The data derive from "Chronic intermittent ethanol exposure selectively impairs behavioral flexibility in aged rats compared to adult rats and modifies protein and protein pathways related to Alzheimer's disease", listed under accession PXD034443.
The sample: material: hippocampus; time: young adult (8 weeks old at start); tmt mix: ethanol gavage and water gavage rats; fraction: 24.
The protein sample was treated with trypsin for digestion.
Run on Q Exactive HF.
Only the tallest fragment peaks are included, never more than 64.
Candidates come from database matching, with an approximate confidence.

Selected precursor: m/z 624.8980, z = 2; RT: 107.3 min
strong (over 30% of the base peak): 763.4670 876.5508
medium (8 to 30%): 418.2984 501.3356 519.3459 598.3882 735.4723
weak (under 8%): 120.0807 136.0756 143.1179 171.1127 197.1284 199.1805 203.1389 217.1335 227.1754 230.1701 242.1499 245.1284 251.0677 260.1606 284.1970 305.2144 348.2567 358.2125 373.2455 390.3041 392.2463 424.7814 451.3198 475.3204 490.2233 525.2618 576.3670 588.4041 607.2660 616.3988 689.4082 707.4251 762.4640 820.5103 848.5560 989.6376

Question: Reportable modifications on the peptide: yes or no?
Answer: Yes (a TMTpro tag on the N-terminus).

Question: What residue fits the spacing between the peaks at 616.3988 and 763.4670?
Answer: The spacing of 147.0682 matches phenylalanine (F), whose residue mass is 147.0684.

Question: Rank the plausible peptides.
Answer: [+304.2071]-LTPFILGAL
Certainty: 0.99

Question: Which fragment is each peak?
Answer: 203.1389 -> y2; 260.1606 -> y3; 373.2455 -> y4; 418.2984 -> b1; 519.3459 -> b2; 616.3988 -> b3; 763.4670 -> b4; 876.5508 -> b5; 989.6376 -> b6; 242.1499 -> y3-H2O; 501.3356 -> b2-H2O; 598.3882 -> b3-H2O; 390.3041 -> a1; 588.4041 -> a3; 735.4723 -> a4; 848.5560 -> a5; 143.1179 -> int LG-CO; 171.1127 -> int LG; 199.1805 -> int IL-CO; 217.1335 -> int PF-CO; 227.1754 -> int IL; 245.1284 -> int PF; 284.1970 -> int ILG; 358.2125 -> int PFI; 120.0807 -> imm. F; 305.2144 -> whole tag

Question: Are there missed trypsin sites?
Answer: No site was missed.

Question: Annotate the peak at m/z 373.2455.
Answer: The annotation at m/z 373.2455 is y4, which stands for the last 4 residues (LGAL), charge 1+.

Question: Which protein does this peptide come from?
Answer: Glucose-6-phosphate isomerase (Gpi, Q6P6V0), residues 482 to 490.

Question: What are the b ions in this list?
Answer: b1, b2, b3, b4, b5 and b6.